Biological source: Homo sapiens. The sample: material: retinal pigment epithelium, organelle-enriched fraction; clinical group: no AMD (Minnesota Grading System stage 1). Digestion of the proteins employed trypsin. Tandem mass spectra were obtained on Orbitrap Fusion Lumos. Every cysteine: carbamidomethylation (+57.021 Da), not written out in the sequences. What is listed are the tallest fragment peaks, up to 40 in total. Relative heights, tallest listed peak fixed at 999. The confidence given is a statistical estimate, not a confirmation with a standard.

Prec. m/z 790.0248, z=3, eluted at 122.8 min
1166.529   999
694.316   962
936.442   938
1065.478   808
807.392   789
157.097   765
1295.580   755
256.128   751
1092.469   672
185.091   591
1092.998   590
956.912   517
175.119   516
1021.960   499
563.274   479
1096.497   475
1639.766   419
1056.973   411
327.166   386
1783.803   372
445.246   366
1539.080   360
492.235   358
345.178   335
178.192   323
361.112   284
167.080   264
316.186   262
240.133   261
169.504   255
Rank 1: SPAAECLSEKETEELMAWMR (confidence 99%)
PTMs: only the fixed ones | Elemental formula: C99H158N26O35S3 | Calculated monoisotopic mass: 2367.0545 Da | Precursor error: -0.8 ppm | Explained intensity: 66% | Backbone bonds with an ion: 12 of 19 | Taxon: Homo sapiens | Residues the ladder does not order: S1-P2, E5-K10, W18-M19
Explained peaks: 1166.529: y9, 694.316: y5, 936.442: y7, 1065.478: y8, 807.392: y6, 157.097: a2, 1295.580: y10, 256.128: b3, 185.091: b2, 175.119: y1, 563.274: y4, 1056.973: y17^2, 327.166: b4, 492.235: y3, 345.178: internal SEK, 167.080: b2-H2O, 240.133: internal PAA